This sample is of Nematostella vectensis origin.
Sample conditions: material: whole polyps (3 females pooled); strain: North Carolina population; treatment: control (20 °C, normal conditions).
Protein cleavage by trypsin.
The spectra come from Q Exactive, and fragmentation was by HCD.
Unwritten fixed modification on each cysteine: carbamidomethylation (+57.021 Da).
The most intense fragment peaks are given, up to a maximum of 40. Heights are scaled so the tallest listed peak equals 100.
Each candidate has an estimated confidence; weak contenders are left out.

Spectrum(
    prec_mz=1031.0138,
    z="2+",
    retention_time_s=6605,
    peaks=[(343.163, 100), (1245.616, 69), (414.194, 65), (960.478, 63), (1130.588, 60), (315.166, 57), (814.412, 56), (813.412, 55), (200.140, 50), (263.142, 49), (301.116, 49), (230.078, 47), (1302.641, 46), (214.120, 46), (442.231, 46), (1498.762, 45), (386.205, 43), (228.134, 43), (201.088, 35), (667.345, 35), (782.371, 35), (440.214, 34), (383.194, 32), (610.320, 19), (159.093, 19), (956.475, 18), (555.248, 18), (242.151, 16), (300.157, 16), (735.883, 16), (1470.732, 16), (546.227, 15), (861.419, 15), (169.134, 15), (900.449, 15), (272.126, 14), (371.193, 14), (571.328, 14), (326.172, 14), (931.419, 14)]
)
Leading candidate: AAAEVNKEFGLDGPVADNIM
Confidence: 99%
Bonds covered: 11 of 19
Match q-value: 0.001
Organism: Nematostella vectensis
Measured neutral mass: 2060.013 Da
Order not fixed by the main ion series: N6-E8, G10-L11, P14-V15, A16-N18
Fragment assignments: 200.140: internal NI-CO; 201.088: internal AE; 214.120: b3+; 228.134: internal NI; 230.078: internal DN; 263.142: y2+; 272.126: internal AAE; 300.157: internal AEV; 301.116: internal ADN; 315.166: a4+; 343.163: b4+; 371.193: internal AAEV; 383.194: internal LDGP; 442.231: b5+; 546.227: y5-NH3+; 610.320: internal PVADNI; 667.345: b7-NH3+; 813.412: b8+; 814.412: b8+ isotope; 931.419: y9+; 956.475: b19++; 960.478: b9+; 1130.588: b11+; 1245.616: b12+; 1302.641: b13+; 1498.762: b15+